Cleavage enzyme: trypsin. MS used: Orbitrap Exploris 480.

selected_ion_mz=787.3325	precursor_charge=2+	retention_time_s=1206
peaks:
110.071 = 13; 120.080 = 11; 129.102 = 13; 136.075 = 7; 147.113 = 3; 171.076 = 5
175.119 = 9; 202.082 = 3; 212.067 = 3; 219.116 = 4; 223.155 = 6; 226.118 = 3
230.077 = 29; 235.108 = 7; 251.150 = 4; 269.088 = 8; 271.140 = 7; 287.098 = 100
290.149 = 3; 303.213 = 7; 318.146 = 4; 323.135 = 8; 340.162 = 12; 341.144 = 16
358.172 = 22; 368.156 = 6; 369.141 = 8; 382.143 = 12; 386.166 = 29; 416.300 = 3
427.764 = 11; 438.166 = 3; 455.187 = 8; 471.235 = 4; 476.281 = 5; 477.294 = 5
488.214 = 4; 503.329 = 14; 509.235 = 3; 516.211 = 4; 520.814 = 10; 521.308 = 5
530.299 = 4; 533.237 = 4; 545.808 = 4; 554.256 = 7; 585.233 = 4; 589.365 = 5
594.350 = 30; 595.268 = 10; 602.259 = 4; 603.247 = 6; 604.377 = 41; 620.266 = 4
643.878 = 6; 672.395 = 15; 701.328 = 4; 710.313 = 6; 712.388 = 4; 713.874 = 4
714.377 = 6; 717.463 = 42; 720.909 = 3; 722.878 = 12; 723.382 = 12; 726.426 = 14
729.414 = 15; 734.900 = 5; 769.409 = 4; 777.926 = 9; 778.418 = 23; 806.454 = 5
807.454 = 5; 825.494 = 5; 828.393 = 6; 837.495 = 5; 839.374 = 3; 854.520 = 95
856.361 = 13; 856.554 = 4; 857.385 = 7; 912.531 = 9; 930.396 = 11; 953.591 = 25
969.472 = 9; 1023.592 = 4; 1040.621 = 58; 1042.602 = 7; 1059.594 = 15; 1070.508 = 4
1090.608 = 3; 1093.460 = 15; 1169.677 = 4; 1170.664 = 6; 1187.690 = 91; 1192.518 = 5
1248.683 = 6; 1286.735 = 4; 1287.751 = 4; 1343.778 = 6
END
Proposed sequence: YAM(ox)VYGYN(deam)AAYDR [45%]
Precursor neutral mass: 1572.650 Da
Assignments: {"136.075": "Y immonium", "175.119": "y1", "235.108": "b2", "290.149": "y2", "318.146": "b3-CH4SO", "382.143": "b3", "710.313": "y6", "856.361": "y7-NH3", "930.396": "y8", "1093.460": "y9", "1192.518": "y10"}